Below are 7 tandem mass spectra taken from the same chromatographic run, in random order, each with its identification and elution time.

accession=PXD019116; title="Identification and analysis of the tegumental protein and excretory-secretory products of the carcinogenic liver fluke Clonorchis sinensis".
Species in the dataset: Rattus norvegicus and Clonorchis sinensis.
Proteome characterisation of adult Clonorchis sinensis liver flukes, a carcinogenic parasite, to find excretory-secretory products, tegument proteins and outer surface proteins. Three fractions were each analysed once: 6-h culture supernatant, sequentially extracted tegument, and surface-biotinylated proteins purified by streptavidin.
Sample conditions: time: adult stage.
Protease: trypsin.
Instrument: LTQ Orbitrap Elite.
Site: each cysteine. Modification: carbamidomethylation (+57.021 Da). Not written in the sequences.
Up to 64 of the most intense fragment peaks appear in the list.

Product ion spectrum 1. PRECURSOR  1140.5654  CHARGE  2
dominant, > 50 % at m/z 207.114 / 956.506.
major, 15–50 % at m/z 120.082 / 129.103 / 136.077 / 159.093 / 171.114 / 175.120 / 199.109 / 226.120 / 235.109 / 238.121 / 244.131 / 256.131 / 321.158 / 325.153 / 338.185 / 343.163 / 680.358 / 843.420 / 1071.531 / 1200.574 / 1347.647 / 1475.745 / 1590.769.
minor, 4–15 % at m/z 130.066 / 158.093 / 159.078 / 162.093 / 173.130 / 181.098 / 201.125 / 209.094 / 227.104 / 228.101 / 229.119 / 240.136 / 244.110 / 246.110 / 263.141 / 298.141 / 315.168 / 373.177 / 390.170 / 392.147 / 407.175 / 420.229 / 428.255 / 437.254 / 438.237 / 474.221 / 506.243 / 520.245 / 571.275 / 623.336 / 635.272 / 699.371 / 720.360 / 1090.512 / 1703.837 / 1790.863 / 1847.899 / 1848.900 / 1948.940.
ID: SFPTGSIDKFEDIYGWVYR
Probability correct: 0.99
Annotation: 120.082 is F immonium; 136.077 is Y immonium; 158.093 is y1-17; 159.078 is internal-TG; 159.093 is W immonium; 171.114 is internal-PT-28; 173.130 is internal-SI-28; 175.120 is y1; 181.098 is internal-PT-18; 199.109 is internal-PT; 201.125 is internal-SI; 207.114 is a2; 228.101 is internal-TGS-18; 229.119 is internal-ID; 235.109 is b2; 238.121 is internal-PTG-18; 244.110 is internal-GW; 244.131 is internal-DK; 246.110 is internal-TGS; 256.131 is internal-PTG; 263.141 is internal-VY; 321.158 is y2-17; 338.185 is y2; 343.163 is internal-PTGS; 373.177 is internal-GSID; 392.147 is internal-FED; 407.175 is internal-YGW; 420.229 is y3-17; 437.254 is y3; 506.243 is internal-YGWV; 520.245 is internal-DKFE; 571.275 is internal-PTGSID; 623.336 is y4; 680.358 is y5; 843.420 is y6; 956.506 is y7; 1071.531 is y8; 1200.574 is y9; 1347.647 is y10; 1475.745 is y11; 1590.769 is y12; 1703.837 is y13; 1847.899 is y15; 1848.900 is y15 iso1; 1948.940 is y16
RT (min): 46.2

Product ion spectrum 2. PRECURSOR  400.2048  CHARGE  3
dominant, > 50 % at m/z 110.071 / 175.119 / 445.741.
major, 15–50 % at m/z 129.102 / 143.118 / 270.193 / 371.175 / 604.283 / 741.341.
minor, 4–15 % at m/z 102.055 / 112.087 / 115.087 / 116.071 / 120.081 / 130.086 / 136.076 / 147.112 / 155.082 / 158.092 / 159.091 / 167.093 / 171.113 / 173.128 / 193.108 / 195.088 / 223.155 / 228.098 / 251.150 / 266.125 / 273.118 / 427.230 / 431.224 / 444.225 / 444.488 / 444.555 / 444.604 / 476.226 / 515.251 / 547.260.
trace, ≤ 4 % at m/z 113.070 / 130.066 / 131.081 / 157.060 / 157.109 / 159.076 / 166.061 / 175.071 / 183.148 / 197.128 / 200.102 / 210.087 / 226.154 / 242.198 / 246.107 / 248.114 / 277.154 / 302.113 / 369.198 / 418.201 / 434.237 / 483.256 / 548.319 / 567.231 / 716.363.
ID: VASSIHGAWDR
Probability correct: 0.99
Annotation: 110.071 is H immonium; 112.087 is R-17 immonium; 131.081 is internal-AS-28; 143.118 is a2; 157.060 is internal-SS-18; 157.109 is y1-18; 158.092 is y1-17; 159.076 is internal-AS; 159.091 is W immonium; 167.093 is internal-HG-28; 171.113 is b2; 175.071 is internal-SS; 175.119 is y1; 195.088 is internal-HG; 223.155 is internal-IH-28; 228.098 is internal-ASS-18; 246.107 is internal-ASS; 251.150 is internal-IH; 266.125 is internal-HGA; 273.118 is y2-17; 302.113 is internal-WD; 371.175 is y6^2; 476.226 is y3; 547.260 is y4; 604.283 is y5; 741.341 is y6
RT (min): 9.8

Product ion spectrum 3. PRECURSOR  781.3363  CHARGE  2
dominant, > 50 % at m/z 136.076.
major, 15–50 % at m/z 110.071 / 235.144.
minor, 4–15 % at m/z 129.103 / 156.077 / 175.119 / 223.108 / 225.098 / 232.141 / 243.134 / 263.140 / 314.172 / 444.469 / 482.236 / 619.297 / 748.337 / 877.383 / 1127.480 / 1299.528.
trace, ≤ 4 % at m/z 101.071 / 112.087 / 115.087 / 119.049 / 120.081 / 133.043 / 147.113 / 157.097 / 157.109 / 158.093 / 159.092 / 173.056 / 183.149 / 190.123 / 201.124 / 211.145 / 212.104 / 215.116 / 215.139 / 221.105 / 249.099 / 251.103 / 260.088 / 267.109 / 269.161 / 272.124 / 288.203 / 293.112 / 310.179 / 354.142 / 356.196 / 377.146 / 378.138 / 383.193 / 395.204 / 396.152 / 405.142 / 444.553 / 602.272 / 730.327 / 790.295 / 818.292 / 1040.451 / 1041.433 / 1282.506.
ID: YVGDSYEEHSYGR
Probability correct: 0.99
Annotation: 110.071 is H immonium; 112.087 is R-17 immonium; 129.103 is internal-VG-28; 136.076 is Y immonium; 157.097 is internal-VG; 157.109 is y1-18; 158.093 is y1-17; 173.056 is internal-GD; 175.119 is y1; 215.116 is y2-17; 223.108 is internal-SY-28; 225.098 is internal-HS; 232.141 is y2; 235.144 is a2; 249.099 is internal-EH-18; 251.103 is internal-SY; 260.088 is internal-GDS; 263.140 is b2; 267.109 is internal-EH; 272.124 is internal-VGD; 293.112 is internal-YE; 354.142 is internal-EHS; 395.204 is y3; 396.152 is internal-EEH; 482.236 is y4; 602.272 is y5-17; 619.297 is y5; 730.327 is y6-18; 748.337 is y6; 877.383 is y7; 1040.451 is y8; 1127.480 is y9; 1282.506 is y11-17; 1299.528 is y11
RT (min): 13.7

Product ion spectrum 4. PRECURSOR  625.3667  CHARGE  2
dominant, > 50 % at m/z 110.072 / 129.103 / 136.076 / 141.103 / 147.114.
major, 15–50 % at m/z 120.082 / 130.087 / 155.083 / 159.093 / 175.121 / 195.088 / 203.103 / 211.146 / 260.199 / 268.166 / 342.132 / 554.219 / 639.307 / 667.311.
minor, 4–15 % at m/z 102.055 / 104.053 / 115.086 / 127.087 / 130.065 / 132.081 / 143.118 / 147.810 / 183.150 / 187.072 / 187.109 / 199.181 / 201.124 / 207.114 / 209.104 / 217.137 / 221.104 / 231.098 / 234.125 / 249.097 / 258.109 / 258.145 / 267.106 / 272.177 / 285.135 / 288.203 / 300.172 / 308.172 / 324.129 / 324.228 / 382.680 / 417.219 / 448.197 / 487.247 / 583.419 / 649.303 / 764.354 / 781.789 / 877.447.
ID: TEEHGLPIILK
Probability correct: 0.99
Annotation: 102.055 is E immonium; 110.072 is H immonium; 129.103 is y1-18; 130.087 is y1-17; 147.114 is y1; 203.103 is a2; 231.098 is b2; 260.199 is y2; 268.166 is internal-GLP; 308.172 is internal-HGL; 324.129 is internal-EHG; 324.228 is internal-LPI; 342.132 is b3-18; 382.680 is b7^2; 554.219 is b5; 583.419 is y5; 639.307 is a6; 649.303 is b6-18; 667.311 is b6; 764.354 is b7; 877.447 is b8
RT (min): 21.5

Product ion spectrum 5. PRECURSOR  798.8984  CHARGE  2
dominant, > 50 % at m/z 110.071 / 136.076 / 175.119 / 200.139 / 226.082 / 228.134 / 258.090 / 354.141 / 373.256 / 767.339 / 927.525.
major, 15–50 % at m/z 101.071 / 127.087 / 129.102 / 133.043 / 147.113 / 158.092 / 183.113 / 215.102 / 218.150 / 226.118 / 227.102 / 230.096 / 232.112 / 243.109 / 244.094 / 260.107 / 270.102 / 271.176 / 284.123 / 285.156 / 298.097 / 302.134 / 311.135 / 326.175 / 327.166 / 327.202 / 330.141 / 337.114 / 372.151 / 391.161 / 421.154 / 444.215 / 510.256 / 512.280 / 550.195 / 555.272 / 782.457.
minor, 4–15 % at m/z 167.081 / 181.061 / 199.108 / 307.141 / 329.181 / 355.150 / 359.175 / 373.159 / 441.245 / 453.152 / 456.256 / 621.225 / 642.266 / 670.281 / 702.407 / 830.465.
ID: VDSACHPQTIDVVR
Probability correct: 0.99
Annotation: 101.071 is Q immonium; 110.071 is H immonium; 133.043 is C(cam) immonium; 158.092 is y1-17; 175.119 is y1; 215.102 is b2; 284.123 is b3-18; 302.134 is b3; 327.166 is internal-PQT; 373.256 is y3; 702.407 is y6; 830.465 is y7; 927.525 is y8
RT (min): 14.9

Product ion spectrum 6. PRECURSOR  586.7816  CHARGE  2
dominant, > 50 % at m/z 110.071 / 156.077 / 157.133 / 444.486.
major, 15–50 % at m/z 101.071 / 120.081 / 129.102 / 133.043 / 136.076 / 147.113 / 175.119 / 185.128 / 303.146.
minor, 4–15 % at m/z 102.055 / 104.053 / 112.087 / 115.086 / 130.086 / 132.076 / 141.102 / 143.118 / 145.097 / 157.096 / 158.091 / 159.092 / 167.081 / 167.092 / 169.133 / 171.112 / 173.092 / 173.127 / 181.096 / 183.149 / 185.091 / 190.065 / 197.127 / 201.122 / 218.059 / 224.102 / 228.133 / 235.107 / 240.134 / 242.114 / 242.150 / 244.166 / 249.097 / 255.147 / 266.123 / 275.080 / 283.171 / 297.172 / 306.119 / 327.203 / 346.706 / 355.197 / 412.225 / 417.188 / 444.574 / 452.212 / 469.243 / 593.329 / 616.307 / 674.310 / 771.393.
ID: AIGCPSGLNFH
Probability correct: 0.99
Annotation: 110.071 is H immonium; 120.081 is F immonium; 133.043 is C(cam) immonium; 156.077 is y1; 157.133 is a2; 185.128 is b2; 224.102 is internal-PSG-18; 242.114 is internal-PSG; 242.150 is b3; 303.146 is y2; 355.197 is internal-PSGL; 417.188 is y3; 469.243 is internal-PSGLN; 616.307 is internal-PSGLNF
RT (min): 16.6

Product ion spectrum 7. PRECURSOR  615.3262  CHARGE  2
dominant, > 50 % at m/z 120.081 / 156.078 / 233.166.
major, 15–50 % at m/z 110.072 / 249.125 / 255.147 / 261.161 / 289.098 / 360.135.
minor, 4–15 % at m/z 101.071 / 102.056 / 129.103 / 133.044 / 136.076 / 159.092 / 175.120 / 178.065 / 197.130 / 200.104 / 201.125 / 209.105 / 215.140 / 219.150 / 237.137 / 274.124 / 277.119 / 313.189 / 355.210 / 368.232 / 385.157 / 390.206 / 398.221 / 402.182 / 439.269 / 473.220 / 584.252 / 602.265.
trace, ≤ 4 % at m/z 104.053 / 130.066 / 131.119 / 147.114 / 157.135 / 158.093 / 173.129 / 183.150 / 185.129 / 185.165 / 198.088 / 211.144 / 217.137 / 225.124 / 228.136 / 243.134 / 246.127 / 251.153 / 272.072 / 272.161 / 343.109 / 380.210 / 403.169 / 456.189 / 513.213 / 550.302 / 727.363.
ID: LFELCQAIVH
Probability correct: 0.99
Annotation: 101.071 is Q immonium; 102.056 is E immonium; 110.072 is H immonium; 120.081 is F immonium; 133.044 is C(cam) immonium; 156.078 is y1; 157.135 is internal-AI-28; 185.129 is internal-AI; 200.104 is internal-QA; 215.140 is internal-EL-28; 225.124 is internal-EL-18; 233.166 is a2; 237.137 is y2-18; 243.134 is internal-EL; 246.127 is internal-LC-28; 249.125 is internal-FE-28; 255.147 is y2; 261.161 is b2; 274.124 is internal-LC; 277.119 is internal-FE; 289.098 is internal-CQ; 313.189 is internal-QAI; 360.135 is internal-CQA; 368.232 is y3; 385.157 is internal-ELC-18; 390.206 is b3; 402.182 is internal-LCQ; 403.169 is internal-ELC; 439.269 is y4; 473.220 is internal-LCQA; 550.302 is y5-17; 727.363 is y6
RT (min): 29.6